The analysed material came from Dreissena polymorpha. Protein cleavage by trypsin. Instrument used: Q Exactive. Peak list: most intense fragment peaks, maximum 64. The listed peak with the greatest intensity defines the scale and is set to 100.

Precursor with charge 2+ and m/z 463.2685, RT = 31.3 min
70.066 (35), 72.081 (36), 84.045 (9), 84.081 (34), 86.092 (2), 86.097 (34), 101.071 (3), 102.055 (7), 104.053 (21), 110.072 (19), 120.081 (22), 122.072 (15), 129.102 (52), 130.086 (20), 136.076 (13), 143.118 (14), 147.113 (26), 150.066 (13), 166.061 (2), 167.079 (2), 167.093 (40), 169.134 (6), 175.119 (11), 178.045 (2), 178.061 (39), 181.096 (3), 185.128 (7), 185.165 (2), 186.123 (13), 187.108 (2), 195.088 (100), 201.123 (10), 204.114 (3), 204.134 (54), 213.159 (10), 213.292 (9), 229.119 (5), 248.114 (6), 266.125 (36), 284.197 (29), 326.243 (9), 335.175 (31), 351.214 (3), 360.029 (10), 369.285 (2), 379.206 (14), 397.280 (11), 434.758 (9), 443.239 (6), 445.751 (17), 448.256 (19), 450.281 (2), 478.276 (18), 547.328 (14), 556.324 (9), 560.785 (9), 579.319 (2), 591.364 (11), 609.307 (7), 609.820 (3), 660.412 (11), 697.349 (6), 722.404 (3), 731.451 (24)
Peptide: GHAIVLMGK 0.99
Calculated monoisotopic mass: 924.5215 Da
Precursor mass error: +1.0 ppm
Bonds covered: 8 of 8
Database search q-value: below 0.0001
Taxon: Dreissena polymorpha
Explained peaks: 147.113 (y1) | 204.134 (y2) | 335.175 (y3) | 448.256 (y4) | 547.328 (y5) | 660.412 (y6) | 731.451 (y7) | 434.758 (y8^2) | 195.088 (b2) | 266.125 (b3) | 379.206 (b4) | 478.276 (b5) | 591.364 (b6) | 722.404 (b7) | 129.102 (y1-18) | 130.086 (y1-17) | 186.123 (y2-18) | 187.108 (y2-17) | 248.114 (b3-18) | 167.093 (a2) | 351.214 (a4) | 450.281 (a5) | 185.128 (int(AI)) | 185.165 (int(IV-28)) | 213.159 (int(IV)) | 284.197 (int(AIV)) | 326.243 (int(IVL)) | 397.280 (int(AIVL)) | 72.081 (V immonium) | 84.081 (K-17 immonium) | 86.097 (L/I immonium) | 104.053 (M immonium) | 110.072 (H immonium)